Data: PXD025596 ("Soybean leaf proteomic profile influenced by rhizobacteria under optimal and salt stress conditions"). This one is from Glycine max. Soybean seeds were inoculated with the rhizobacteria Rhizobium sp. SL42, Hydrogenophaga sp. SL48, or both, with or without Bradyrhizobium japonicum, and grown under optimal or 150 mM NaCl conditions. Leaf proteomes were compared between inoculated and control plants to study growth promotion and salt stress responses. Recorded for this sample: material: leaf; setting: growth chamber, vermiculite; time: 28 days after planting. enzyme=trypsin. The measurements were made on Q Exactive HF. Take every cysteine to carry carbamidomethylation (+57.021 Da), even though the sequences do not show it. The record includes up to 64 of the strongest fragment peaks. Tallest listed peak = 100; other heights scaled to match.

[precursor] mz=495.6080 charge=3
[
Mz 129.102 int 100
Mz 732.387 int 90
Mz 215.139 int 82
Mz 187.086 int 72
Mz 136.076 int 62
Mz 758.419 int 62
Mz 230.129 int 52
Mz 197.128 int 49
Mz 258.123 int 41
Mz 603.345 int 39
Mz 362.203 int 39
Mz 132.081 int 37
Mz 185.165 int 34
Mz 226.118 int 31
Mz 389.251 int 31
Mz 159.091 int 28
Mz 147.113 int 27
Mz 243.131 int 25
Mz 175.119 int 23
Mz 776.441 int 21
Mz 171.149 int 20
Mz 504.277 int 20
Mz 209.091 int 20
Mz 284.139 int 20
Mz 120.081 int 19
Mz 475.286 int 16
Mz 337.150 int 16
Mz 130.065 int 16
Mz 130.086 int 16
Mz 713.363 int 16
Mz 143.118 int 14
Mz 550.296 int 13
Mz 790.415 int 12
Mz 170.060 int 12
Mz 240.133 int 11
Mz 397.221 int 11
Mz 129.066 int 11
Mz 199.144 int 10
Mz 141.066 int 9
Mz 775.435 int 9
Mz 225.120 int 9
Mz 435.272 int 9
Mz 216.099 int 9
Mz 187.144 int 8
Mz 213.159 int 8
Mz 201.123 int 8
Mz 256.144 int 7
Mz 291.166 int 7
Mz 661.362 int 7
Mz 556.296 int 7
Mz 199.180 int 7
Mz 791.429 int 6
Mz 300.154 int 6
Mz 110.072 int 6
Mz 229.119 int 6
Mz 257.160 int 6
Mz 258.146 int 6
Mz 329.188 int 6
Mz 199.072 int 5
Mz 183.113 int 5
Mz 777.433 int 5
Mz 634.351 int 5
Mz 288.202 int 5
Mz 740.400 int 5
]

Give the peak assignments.
y1: 147.11
y3: 362.20
y4: 475.29
y5: 661.36
y6: 758.42
b2: 243.13
y1-H2O: 129.10
y1-NH3: 130.09
y2-H2O: 257.16
y2-NH3: 258.15
y6-H2O: 740.40
y9-H2O++: 556.30
b2-H2O: 225.12
a2: 215.14
int PWI: 397.22
W immonium: 159.09

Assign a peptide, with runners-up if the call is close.
ELLENKPWISQK
Estimated probability: 99%

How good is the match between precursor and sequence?
The deviation from the calculated m/z of 495.6084 is -0.9 ppm.

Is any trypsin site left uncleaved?
Missed cleavages: none.

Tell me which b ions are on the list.
b2.